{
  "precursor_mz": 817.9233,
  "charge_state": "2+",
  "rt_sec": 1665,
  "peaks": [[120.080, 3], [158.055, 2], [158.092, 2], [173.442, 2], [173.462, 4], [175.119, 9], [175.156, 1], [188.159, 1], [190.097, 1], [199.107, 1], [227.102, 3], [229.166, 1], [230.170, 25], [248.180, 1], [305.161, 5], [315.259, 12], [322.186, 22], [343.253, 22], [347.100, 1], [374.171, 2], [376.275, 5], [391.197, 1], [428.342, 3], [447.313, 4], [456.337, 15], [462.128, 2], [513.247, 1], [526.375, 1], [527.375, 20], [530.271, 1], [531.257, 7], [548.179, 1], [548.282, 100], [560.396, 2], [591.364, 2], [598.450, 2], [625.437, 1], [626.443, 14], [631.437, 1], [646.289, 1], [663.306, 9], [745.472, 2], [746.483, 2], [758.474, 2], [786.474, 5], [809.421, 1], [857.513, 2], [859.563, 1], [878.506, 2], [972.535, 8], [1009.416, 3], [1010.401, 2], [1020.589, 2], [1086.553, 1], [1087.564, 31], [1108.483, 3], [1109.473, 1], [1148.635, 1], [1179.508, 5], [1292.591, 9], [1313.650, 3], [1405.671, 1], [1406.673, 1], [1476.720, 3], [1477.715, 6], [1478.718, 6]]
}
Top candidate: [+229.1629]-IIAVC[+57.0215]ADDPEFR
Confidence: 0.99
Elemental formula: C69[13C]4H116N17[15N]O22S
Precursor mass error: -1.0 ppm
Share of listed intensity explained: 82%
Bonds covered: 10 of 11
Species: Arabidopsis thaliana
Peak assignments:
| m/z | ion |
|---|---|
| 120.080 | imm F |
| 158.092 | y1-NH3 |
| 175.119 | y1 |
| 199.107 | int(PE-CO) |
| 227.102 | int(PE) |
| 230.170 | tag ion |
| 305.161 | y2-NH3 |
| 315.259 | a1 |
| 322.186 | y2 |
| 343.253 | b1 |
| 347.100 | int(C[+57.0215]AD) |
| 374.171 | int(PEF) |
| 428.342 | a2 |
| 456.337 | b2 |
| 462.128 | int(C[+57.0215]ADD) |
| 527.375 | b3 |
| 530.271 | y4-H2O |
| 531.257 | y4-NH3 |
| 548.282 | y4 |
| 598.450 | a4 |
| 626.443 | b4 |
| 646.289 | y5-NH3 |
| 663.306 | y5 |
| 758.474 | a5 |
| 786.474 | b5 |
| 857.513 | b6 |
| 972.535 | b7 |
| 1087.564 | b8 |
| 1179.508 | y10 |
| 1292.591 | y11 |
| 1313.650 | b10 |

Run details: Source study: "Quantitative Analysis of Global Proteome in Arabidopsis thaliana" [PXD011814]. The sample comes from Arabidopsis thaliana. Sample conditions: material: seedling. Peptides were generated by digestion with trypsin. MS/MS on Q Exactive, fragmentation by HCD.